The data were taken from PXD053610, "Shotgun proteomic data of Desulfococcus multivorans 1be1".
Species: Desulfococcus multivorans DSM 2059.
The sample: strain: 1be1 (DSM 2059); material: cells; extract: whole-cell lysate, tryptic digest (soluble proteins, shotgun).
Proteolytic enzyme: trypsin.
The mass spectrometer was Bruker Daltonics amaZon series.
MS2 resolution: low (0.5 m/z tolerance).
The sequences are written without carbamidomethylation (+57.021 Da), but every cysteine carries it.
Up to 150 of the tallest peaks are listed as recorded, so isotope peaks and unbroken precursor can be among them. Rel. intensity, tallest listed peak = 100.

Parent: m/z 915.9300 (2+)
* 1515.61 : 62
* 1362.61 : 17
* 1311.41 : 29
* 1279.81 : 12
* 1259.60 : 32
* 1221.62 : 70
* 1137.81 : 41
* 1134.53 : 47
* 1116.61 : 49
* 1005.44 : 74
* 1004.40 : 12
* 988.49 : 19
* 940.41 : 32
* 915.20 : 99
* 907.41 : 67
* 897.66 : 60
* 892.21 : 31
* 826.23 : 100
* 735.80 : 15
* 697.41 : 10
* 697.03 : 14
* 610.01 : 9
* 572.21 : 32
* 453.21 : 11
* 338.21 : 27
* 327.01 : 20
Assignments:
338.21,y2
453.21,y3
697.03,y5
826.23,y6
892.21,b9
1005.44,b10
1134.53,b11
1116.61,b11-H2O
Likeliest peptide: GDVIGMSTMLEPFDYR 90%
Molecular formula: C80H123N19O26S2
Mass error: +6.9 ppm
Cleavages seen: 5 of 15
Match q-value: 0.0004
Protein's organism: Desulfococcus multivorans
Neutral mass: 1829.845 Da
Residues whose order the peaks leave open: G1-M9, P12-F13, Y15-R16